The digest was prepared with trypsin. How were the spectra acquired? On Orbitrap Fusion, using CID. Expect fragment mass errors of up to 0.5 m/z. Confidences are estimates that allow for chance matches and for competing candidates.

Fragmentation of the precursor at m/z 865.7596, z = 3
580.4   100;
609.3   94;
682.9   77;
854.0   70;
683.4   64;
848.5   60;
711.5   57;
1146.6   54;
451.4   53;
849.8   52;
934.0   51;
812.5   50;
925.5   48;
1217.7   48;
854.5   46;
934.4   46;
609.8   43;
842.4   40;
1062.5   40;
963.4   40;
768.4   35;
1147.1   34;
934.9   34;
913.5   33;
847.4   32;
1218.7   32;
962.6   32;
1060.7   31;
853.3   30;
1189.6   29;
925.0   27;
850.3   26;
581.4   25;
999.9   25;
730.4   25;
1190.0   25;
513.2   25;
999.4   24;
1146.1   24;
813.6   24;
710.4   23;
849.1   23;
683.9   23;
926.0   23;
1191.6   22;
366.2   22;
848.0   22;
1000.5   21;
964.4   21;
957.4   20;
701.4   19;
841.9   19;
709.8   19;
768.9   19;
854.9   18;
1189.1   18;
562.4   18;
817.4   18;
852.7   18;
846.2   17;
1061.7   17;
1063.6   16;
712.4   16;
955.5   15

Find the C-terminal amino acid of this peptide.
Lysine, i.e. K.

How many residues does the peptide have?
The peptide is 21 residues long.

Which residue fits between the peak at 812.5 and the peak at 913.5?
The separation is 101.0, consistent with threonine (T) at residue mass 101.0.

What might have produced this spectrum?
{"WGEAGAEYVVESTGVFTTMEK(itraq8)": "99%"}

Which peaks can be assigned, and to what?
[(451.4, "y1"), (562.4, "y2-H2O"), (580.4, "y2"), (581.4, "y2 iso1"), (701.4, "b7"), (711.5, "y3"), (712.4, "y3 iso1"), (768.4, "b15++"), (812.5, "y4"), (813.6, "y4 iso1"), (817.4, "y12++"), (841.9, "b16++"), (913.5, "y5"), (934.0, "b18-H2O++"), (963.4, "b9"), (964.4, "b9 iso1"), (1060.7, "y6"), (1061.7, "y6 iso1"), (1062.5, "b10"), (1063.6, "b10 iso1"), (1191.6, "b11")]

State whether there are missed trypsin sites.
Missed cleavages: none.

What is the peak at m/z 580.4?
m/z: 580.4 | Ion: y2 | Description: the last 2 residues (EK), charge 1+